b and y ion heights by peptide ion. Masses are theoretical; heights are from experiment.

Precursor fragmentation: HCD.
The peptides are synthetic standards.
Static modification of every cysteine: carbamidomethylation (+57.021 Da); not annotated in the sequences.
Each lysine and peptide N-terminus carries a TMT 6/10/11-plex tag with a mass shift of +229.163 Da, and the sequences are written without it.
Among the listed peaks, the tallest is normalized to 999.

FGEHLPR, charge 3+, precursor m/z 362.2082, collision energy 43
175.119 999 y1+
193.132 20 y3++
261.661 40 y4++
272.172 719 y2+
350.684 20 b4++
377.239 460 b1+
385.256 230 y3+
434.260 549 b2+
522.315 40 y4+
563.303 370 b3+
700.362 10 b4+
708.379 20 y6+

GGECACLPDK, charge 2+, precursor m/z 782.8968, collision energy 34
287.192 80 b1+
344.213 60 b2+
376.276 999 y1+
431.239 20 y5++
473.256 170 b3+
491.303 30 y2+
588.355 609 y3+
633.286 110 b4+
701.440 100 y4+
704.323 130 b5+
861.470 50 y5+
864.354 270 b6+
932.507 30 y6+
977.438 190 b7+
1092.538 40 y7+
1189.518 130 b9+
1278.602 10 y9+

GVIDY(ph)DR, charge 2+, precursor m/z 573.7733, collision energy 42
175.119 999 y1+
287.192 270 b1+
290.146 60 y2+
386.260 420 b2+
499.344 160 b3+
533.176 320 y3+
614.371 400 b4+
648.203 50 y4+
761.287 50 y5+
857.401 30 b5+
860.355 20 y6+
972.428 110 b6+

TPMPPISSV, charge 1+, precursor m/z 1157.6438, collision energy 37
205.118 20 y2+
292.150 30 y3+
331.218 549 b1+
428.271 60 b2+
502.287 180 y5+
559.311 559 b3+
599.340 999 y6+
656.364 50 b4+
753.417 10 b5+
827.433 10 y8+
866.501 30 b6+
953.533 10 b7+

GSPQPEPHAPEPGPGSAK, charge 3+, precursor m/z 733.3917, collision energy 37
287.192 40 b1+
344.713 210 y5++
373.224 80 y6++
374.224 230 b2+
376.276 200 y1+
421.750 450 y7++
447.313 150 y2+
471.276 10 b3+
530.275 609 b8++
534.345 110 y3+
534.798 40 y9++
565.793 190 b9++
570.317 40 y10++
591.366 110 y4+
599.335 909 b4+
614.320 20 b10++
638.846 20 y11++
678.841 80 b11++
687.372 90 y12++
688.419 310 y5+
696.388 30 b5+
745.441 190 y6+
825.430 999 b6+
842.493 939 y7+
922.483 50 b7+
971.536 50 y8+
1059.542 120 b8+
1068.589 350 y9+
1130.579 40 b9+
1139.626 60 y10+
1356.675 10 b11+

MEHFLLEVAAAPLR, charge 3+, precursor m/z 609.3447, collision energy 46
175.119 240 y1+
288.203 10 y2+
314.160 739 b3++
361.211 180 b1+
385.256 120 y3+
387.694 290 b4++
444.236 80 b5++
456.293 80 y4+
490.253 999 b2+
500.778 10 b6++
527.330 130 y5+
565.299 20 b7++
598.367 220 y6+
627.312 929 b3+
697.436 150 y7+
774.381 100 b4+
826.478 100 y8+
887.465 20 b5+
939.562 70 y9+
1052.646 20 y10+

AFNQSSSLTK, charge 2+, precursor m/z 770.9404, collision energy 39
301.207 999 b1+
376.276 709 y1+
448.276 470 b2+
477.323 509 y2+
562.319 360 b3+
590.407 190 y3+
677.440 220 y4+
690.377 290 b4+
764.472 240 y5+
777.409 180 b5+
851.504 310 y6+
864.441 150 b6+
951.473 200 b7+
979.562 110 y7+
1064.557 120 b8+
1093.605 150 y8+
1165.605 90 b9+
1240.673 160 y9+

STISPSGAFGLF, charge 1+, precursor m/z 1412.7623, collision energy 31
166.086 40 y1+
317.202 80 b1+
418.250 350 b2+
531.334 579 b3+
618.366 999 b4+
795.404 260 y8+
802.451 220 b6+
859.472 350 b7+
882.436 100 y9+
930.509 579 b8+
1077.578 450 b9+
1134.599 460 b10+
1247.683 350 b11+

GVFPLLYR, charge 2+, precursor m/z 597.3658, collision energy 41
175.119 569 y1+
287.192 200 b1+
338.182 90 y2+
386.260 390 b2+
451.266 50 y3+
533.328 999 b3+
564.350 20 y4+
630.381 120 b4+
661.403 180 y5+
743.465 509 b5+
808.472 110 y6+
856.549 130 b6+
907.540 40 y7+

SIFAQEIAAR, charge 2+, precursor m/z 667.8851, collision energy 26
175.119 390 y1+
317.202 280 b1+
430.277 659 y4+
453.246 190 y8++
509.788 160 y9++
559.320 370 y5+
577.355 190 b3+
648.392 110 b4+
687.378 70 y6+
758.416 160 y7+
905.484 999 y8+
1018.577 440 b7+
1089.614 220 b8+
1160.651 260 b9+

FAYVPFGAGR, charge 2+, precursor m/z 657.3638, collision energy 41
175.119 340 y1+
232.140 70 y2+
303.178 40 y3+
360.199 110 y4+
377.239 450 b1+
448.276 659 b2+
507.267 60 y5+
604.320 539 y6+
611.339 999 b3+
703.389 130 y7+
710.407 609 b4+
866.452 160 y8+
937.489 230 y9+
954.529 20 b6+
1011.550 20 b7+